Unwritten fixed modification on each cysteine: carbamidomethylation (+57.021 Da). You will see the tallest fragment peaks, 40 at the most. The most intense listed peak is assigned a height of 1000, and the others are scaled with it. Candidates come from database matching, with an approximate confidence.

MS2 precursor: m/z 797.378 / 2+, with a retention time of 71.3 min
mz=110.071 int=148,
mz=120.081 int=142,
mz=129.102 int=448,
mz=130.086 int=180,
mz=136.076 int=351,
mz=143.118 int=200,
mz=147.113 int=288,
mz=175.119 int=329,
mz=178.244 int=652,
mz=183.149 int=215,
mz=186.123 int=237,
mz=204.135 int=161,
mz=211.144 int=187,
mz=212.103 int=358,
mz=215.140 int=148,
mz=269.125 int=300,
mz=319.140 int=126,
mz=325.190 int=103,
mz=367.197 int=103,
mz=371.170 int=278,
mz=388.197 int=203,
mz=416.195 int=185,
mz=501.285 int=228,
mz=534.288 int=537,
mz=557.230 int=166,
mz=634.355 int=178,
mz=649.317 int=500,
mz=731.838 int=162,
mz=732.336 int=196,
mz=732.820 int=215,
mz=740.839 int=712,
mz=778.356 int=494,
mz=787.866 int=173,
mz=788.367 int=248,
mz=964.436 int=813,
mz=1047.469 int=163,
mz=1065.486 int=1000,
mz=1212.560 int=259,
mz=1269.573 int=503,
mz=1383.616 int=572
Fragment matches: 147.113 (y1 +K), 534.288 (y6), 649.317 (y7 +D), 778.356 (y8 +E), 964.436 (y9 +W), 1065.486 (y10 +T), 1212.560 (y11 +F), 1269.573 (y12 +G), 1383.616 (y13 +N), 740.839 (y14++ +P), 211.144 (b2 +LP), 325.190 (b3 +N), 129.102 (y1-H2O), 130.086 (y1-NH3), 1047.469 (y10-H2O), 731.838 (y14-H2O++), 183.149 (a2), 212.103 (internal PN), 269.125 (internal PNG), 319.140 (internal NGF), 416.195 (internal PNGF), 120.081 (immonium F), 732.336 (y14-H2O++ M+1)
Best match: LPNGFTWEDGSGSVK
Certainty: secure
Chemical formula: C71H104N18O24; Calculated monoisotopic mass: 1592.7471 Da; Matched intensity: 68%; Bonds covered: 10 of 14; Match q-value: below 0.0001; Protein: Copper amine oxidase-like protein (Moth_2343, Q2RG10); Protein's organism: Moorella thermoacetica; Precursor neutral mass: 1592.741 Da; Residues whose order the peaks leave open: G10-V14

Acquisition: In terms of species, the sample is from Moorella thermoacetica ATCC 39073. Sample details: strain: ATCC 39073. The digest was prepared with trypsin. Fragmentation: HCD; instrument: Orbitrap Fusion Lumos.